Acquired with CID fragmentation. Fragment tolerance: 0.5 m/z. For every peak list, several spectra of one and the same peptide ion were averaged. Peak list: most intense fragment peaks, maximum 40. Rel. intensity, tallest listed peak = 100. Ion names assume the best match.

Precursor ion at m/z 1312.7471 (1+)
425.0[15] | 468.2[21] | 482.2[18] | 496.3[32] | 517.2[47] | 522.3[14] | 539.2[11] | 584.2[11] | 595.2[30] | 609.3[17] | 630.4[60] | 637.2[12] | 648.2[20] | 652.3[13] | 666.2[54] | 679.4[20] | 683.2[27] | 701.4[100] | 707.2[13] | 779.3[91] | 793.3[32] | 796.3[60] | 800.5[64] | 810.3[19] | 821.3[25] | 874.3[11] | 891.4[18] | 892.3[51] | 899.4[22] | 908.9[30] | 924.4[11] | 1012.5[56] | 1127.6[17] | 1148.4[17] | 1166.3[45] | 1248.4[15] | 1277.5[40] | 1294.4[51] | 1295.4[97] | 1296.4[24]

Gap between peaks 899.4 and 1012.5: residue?
Taking the difference yields 113.1, in agreement with leucine or isoleucine (L/I), residue mass 113.1.

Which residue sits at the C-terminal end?
Lysine [K].

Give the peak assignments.
517.2 [y4+]; 630.4 [y5+ +L]; 701.4 [y6+ +A]; 800.5 [y7+ +V]; 899.4 [y8+ +V]; 1012.5 [y9+ +I]; 1127.6 [y10+ +D]; 683.2 [b7+]; 796.3 [b8+ +L]; 666.2 [b7-NH3+]; 779.3 [b8-NH3+]; 891.4 [b9-H2O+]; 584.2 [a6+]

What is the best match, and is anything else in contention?
ANDIVVALLQEK
ID confidence: 99%